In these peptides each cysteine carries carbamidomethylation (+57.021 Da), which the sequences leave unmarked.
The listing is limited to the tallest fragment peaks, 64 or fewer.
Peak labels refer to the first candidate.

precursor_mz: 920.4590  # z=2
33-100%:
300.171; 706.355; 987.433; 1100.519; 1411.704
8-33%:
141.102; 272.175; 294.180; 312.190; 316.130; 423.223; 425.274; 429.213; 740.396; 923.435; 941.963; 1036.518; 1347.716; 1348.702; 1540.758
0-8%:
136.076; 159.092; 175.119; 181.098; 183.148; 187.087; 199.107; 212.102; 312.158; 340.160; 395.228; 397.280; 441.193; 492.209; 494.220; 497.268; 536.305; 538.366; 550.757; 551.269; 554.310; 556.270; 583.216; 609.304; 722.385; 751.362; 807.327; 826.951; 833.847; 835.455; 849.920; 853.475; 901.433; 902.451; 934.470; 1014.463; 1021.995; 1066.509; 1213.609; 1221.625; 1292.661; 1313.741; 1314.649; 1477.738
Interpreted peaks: 175.119 is y(1), 987.433 is y(8), 494.220 is y(8)^2, 1100.519 is y(9), 1213.609 is y(10), 1314.649 is y(11), 1411.704 is y(12), 706.355 is y(12)^2, 1540.758 is y(13), 300.171 is b(2), 429.213 is b(3), 740.396 is b(6), 853.475 is b(7), 923.435 is y(8)-64, 1036.518 is y(9)-64, 609.304 is b(5)-18, 722.385 is b(6)-18, 272.175 is a(2), 181.098 is int PT-18, 199.107 is int PT, 212.102 is int PN, 294.180 is int PTI-18, 312.190 is int PTI, 316.130 is int WE, 425.274 is int PTIL, 136.076 is imm. Y, 159.092 is imm. W
Candidates, best first: {"IWEPTILPNGYM(ox)FSR": 0.99}
Mods: oxidation on M12 | Chemical formula: C86H126N20O23S | Share of listed intensity explained: 73% | Bonds covered: 7 of 14 | From protein: Zinc finger MYM-type protein 4 (ZMYM4, Q5VZL5) | Neutral mass: 1838.903 Da | Order taken from the database: I1-W2, P8-S14

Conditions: Organism of origin: Homo sapiens. Conditions of this sample: strain: U2OS; treatment: hydroxyurea; time: 2 h; extract: His10-SUMO-2 conjugate purification (denaturing). enzyme=trypsin. Frag. method: HCD.